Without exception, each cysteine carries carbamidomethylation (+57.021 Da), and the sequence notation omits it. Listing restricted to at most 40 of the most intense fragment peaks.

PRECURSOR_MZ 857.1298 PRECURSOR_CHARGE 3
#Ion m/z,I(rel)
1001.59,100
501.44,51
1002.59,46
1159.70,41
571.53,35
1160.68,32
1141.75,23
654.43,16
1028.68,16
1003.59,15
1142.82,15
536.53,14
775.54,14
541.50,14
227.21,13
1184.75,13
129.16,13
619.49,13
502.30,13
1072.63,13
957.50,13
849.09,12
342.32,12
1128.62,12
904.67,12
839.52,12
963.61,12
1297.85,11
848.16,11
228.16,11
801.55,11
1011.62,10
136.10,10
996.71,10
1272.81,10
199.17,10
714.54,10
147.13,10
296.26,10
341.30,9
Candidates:
1. GVPESNIIFLNLISAPEGVNVVCK, high, 90%
Modifications: only the fixed ones
Molecular formula: C115H189N29O35S
Calculated monoisotopic mass: 2568.3622 Da
Mass error: +2.1 ppm
Explained intensity: 59%
Cleavages seen: 10 of 23
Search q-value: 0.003
Protein: Uridine kinase-like protein 3 (UKL3, Q8VYB2)
Protein positions: 404-427
Taxon: Arabidopsis thaliana
Stretches of unproven order: G1-F9, L10-N11, G18-V19, N20-C23
Identified fragments: 129.16 [a2 or y1-H2O]; 147.13 [y1]; 501.44 [y9^2+]; 619.49 [y5]; 775.54 [y7]; 904.67 [y8]; 957.50 [b9]; 1001.59 [y9]; 1002.59 [y9 13C]; 1072.63 [y10]; 1141.75 [y11-H2O]; 1142.82 [y11-H2O 13C]; 1159.70 [y11]; 1160.68 [y11 13C]; 1184.75 [b11]; 1272.81 [y12]; 1297.85 [b12]

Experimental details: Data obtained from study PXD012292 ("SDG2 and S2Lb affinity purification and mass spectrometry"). Derived from Arabidopsis thaliana. Anti-GFP or anti-MYC trap immunoprecipitation from 10-day-old seedlings in modified RIPA buffer; single SDS-PAGE gel slice, in-gel trypsin/LysC digestion; nanoLC C18 100-min gradient on Orbitrap Fusion, HCD MS/MS in ion trap. The sample: material: seedlings; time: 10 days old. Digested with trypsin. The mass spectrometer was Orbitrap Fusion. Fragment tolerance: 0.5 m/z.